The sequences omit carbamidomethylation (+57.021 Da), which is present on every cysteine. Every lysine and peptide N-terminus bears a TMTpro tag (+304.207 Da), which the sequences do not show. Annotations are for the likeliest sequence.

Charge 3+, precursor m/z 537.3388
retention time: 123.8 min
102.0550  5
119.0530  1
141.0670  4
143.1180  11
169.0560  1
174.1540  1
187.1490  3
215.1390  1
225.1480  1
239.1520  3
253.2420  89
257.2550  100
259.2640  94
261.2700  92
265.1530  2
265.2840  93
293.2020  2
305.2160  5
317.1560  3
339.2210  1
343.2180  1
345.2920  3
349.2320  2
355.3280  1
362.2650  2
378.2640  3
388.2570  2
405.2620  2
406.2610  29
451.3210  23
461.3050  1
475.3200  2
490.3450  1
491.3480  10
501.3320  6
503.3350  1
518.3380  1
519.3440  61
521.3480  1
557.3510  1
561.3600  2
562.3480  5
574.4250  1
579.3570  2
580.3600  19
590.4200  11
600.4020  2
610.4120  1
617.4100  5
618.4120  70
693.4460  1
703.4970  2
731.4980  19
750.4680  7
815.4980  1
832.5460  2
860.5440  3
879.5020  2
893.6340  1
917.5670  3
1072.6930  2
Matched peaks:
y1 +K: 451.3210
y2 +E: 580.3600
y3 +L: 693.4460
y4 +G: 750.4680
y5 +E: 879.5020
b1 +T: 406.2610
b2 +L: 519.3440
b3 +V: 618.4120
b4 +L: 731.4980
b5 +E: 860.5440
b6 +G: 917.5670
y2-H2O: 562.3480
b2-H2O: 501.3320
b3-H2O: 600.4020
a1: 378.2640
a2: 491.3480
a3: 590.4200
a5: 832.5460
imm E: 102.0550
whole tag: 305.2160
Candidate sequences:
- TLVLEGLEK, 99%
Formula: C61[13C]14H130N12[15N]4O21
Calculated mass: 1608.9948 Da
Precursor mass error: -0.1 ppm
Explained intensity: 34%
Bonds covered: 8 of 8
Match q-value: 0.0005
Neutral mass: 1608.995 Da
Stretches of unproven order: none

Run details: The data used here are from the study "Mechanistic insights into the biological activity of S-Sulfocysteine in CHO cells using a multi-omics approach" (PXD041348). This sample is of Cricetulus griseus origin. Experimental condition: run type: fraction series; strain: CHO-K1 GS; material: cells; extract: tryptic peptides, high pH reversed-phase fraction; fraction: fraction 3. The protease here was trypsin. Tandem mass spectra were obtained on timsTOF Pro.